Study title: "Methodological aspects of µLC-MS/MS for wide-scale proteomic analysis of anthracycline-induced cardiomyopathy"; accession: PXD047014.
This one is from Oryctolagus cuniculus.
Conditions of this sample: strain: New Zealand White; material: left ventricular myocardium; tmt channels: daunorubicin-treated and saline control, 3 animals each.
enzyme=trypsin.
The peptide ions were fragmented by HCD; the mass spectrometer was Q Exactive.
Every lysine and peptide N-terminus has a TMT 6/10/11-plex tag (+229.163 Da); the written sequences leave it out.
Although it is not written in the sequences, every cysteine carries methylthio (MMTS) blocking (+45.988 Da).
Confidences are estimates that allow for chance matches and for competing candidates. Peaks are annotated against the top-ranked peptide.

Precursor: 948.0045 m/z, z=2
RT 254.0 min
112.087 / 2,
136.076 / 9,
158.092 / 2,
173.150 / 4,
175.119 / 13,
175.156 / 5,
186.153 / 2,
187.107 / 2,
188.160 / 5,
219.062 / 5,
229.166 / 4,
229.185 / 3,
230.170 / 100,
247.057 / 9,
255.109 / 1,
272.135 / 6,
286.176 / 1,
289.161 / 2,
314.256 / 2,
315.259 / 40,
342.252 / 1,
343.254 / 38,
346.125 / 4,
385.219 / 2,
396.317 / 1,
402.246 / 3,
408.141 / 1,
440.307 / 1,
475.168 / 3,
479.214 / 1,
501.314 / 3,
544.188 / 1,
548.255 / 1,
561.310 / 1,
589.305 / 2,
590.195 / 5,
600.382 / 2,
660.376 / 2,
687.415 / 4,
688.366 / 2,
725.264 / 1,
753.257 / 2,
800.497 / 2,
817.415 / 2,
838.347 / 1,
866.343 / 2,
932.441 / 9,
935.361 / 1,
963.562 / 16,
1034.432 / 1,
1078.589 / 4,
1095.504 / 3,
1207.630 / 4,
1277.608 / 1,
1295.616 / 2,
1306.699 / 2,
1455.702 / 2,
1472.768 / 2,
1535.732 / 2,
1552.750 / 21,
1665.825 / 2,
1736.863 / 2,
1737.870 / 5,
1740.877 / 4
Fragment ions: 230.170 (cleaved tag); 315.259 (a1); 343.254 (b1); 1552.750 (y13); 963.562 (y8); 175.119 (y1); 247.057 (internal-PC); 932.441 (b6); 136.076 (Imm-Y); 272.135 (y2-NH3); 219.062 (internal-PC-CO); 590.195 (internal-PCVED); 1078.589 (y9); 1207.630 (y10); 687.415 (y6); 346.125 (internal-PCV); 475.168 (internal-PCVE); 501.314 (y4); 1095.504 (b7); 402.246 (y3); 112.087 (Imm-R-NH3); 1306.699 (y11); 688.366 (b4); 589.305 (b3); 800.497 (y7); 753.257 (internal-PCVEDY); 1455.702 (y12); 289.161 (y2); 385.219 (y3-NH3); 817.415 (b5); 1535.732 (y13-NH3); 600.382 (y5); 158.092 (y1-NH3); 660.376 (a4); 1295.616 (b9); 187.107 (internal-SV); 1277.608 (b9-H2O); 440.307 (b2); 286.176 (internal-SVV); 479.214 (internal-DYLS); 561.310 (a3); 408.141 (internal-EDY)
ID: LPCVEDYLSVVLNR, probability 99%
Modified residues: only the fixed ones | Elemental formula: C81[13C]4H140N19[15N]O24S2 | Share of listed intensity explained: 87% | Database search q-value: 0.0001 | From protein: Albumin (ALB, P49065) | Neutral mass: 1893.994 Da | Residues whose order the peaks leave open: none